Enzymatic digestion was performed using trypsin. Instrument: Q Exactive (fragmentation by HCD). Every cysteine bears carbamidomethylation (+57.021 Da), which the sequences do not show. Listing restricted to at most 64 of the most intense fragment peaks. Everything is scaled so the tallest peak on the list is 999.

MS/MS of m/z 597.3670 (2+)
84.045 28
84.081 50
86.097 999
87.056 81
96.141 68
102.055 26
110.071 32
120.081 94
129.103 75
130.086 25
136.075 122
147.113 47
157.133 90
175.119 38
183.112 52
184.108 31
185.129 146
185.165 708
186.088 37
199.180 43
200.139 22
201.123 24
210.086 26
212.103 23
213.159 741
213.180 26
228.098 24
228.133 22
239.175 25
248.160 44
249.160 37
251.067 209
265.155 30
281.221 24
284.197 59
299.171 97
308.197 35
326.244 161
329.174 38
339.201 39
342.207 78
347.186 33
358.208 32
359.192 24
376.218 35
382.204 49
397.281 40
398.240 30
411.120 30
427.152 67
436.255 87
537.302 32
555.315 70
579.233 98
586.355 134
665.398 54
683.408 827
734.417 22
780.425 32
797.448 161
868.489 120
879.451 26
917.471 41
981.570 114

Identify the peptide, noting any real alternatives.
1) LVLANPPLQTK (firm)

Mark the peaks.
147.113: y1
248.160: y2
376.218: y3
586.355: y5
683.408: y6
342.207: y6^2+
797.448: y7
868.489: y8
981.570: y9
213.159: b2
326.244: b3
397.281: b4
129.103: y1-H2O
130.086: y1-NH3
358.208: y3-H2O
359.192: y3-NH3
665.398: y6-H2O
780.425: y7-NH3
185.165: a2
157.133: internal LA-CO
184.108: internal NP-CO
185.129: internal LA
186.088: internal AN
212.103: internal NP
284.197: internal VLA
299.171: internal LAN
308.197: internal PPL
339.201: internal PLQ
398.240: internal VLAN
436.255: internal PPLQ
537.302: internal PPLQT
84.045: immonium Q-NH3
84.081: immonium K-NH3
86.097: immonium L/I
87.056: immonium N

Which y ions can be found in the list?
y1, y2, y3, y5, y6, y7, y8 and y9.

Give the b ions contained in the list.
b2, b3 and b4.